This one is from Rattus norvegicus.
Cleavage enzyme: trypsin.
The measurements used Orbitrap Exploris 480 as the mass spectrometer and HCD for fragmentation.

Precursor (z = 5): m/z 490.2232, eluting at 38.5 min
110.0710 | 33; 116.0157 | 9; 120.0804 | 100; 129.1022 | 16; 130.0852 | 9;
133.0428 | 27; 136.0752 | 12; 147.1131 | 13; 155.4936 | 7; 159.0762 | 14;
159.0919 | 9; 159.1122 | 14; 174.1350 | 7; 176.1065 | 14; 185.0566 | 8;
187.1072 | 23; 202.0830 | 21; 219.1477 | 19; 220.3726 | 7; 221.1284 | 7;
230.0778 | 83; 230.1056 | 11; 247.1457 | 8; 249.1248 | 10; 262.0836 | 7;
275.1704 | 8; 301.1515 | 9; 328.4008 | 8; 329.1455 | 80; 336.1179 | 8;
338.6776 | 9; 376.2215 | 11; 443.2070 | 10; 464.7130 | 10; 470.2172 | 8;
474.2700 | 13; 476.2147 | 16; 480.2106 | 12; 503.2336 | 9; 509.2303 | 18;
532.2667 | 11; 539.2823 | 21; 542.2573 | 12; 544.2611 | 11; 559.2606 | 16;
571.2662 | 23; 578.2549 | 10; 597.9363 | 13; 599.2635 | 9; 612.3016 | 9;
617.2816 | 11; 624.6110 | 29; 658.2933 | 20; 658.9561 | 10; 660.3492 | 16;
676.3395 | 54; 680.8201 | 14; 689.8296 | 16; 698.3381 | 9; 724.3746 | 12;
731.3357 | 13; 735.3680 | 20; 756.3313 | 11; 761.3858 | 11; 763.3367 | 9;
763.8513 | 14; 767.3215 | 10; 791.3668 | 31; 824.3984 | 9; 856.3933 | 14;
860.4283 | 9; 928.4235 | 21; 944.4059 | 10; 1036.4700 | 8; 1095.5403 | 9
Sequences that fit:
  [Carbamidomethyl]-GDVFTC[Carbamidomethyl]SVM[Oxidation]HEALHNHYTQK [doubtful, 35%]
  none of these [leaning, 65%]
Neutral mass: 2446.080 Da
Labelled peaks:
110.07 imm(H)
120.08 imm(F)
129.10 y1-H2O
130.09 y1-NH3
133.04 imm(C(cam))
136.08 imm(Y)
147.11 y1
159.11 int(SV-CO)
187.11 int(SV)
202.08 a2
219.15 int(VF-CO)
221.13 int(FT-CO)
230.08 b2
247.15 int(VF)
249.12 int(FT)
262.08 int(TC[Carbamidomethyl])
275.17 y2
301.15 a3
329.15 b3
338.68 y5^2
376.22 y3
476.21 b4
539.28 y4
612.30 y10-NH3^2
676.34 y5
680.82 y11-NH3^2